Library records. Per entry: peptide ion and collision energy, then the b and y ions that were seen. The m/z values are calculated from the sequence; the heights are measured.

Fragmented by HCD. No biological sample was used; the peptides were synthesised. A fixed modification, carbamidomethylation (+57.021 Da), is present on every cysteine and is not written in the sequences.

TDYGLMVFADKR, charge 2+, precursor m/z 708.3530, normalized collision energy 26
175.119 9 y1
217.082 17 b2
303.214 54 y2
380.145 7 b3
418.241 6 y3
433.731 4 y7^2
437.167 28 b4
489.278 15 y4
490.273 8 y8^2
518.784 20 y9^2
550.251 29 b5
600.316 100 y10^2
636.346 55 y5
657.829 10 y11^2
681.291 17 b6
735.415 62 y6
780.360 14 b7
866.455 94 y7
927.428 2 b8
979.539 19 y8
1036.561 39 y9
1113.492 8 b10
1199.624 17 y10

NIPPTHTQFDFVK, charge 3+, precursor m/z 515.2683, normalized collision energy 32
147.113 24 y1
197.128 2 y3^2
228.134 12 b2
246.181 9 y2
393.250 10 y3
508.277 3 y4
511.259 10 y8^2
561.783 5 y9^2
610.309 34 y10^2
655.345 5 y5
658.835 100 y11^2
884.451 7 y7
1021.510 5 y8
1122.558 3 y9
1219.611 5 y10

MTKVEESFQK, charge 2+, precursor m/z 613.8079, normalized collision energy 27
147.113 27 y1
233.095 18 b2
275.171 9 y2
361.190 14 b3
422.240 5 y3
460.259 36 b4
497.764 100 y8^2
509.272 18 y4
548.288 50 y9^2
589.301 9 b5
638.314 23 y5
718.344 9 b6
767.357 77 y6
805.376 5 b7
866.425 95 y7
952.444 9 b8
994.520 41 y8
1080.503 14 b9
1095.568 18 y9

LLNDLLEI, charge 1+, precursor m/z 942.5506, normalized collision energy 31
227.175 28 b2
341.218 70 b3
456.245 100 b4
569.329 86 b5
682.413 88 b6

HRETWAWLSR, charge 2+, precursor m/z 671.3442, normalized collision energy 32
175.119 100 y1
294.167 33 b2
484.230 33 b7^2
602.815 33 y9^2
781.374 33 b6
1048.521 100 y8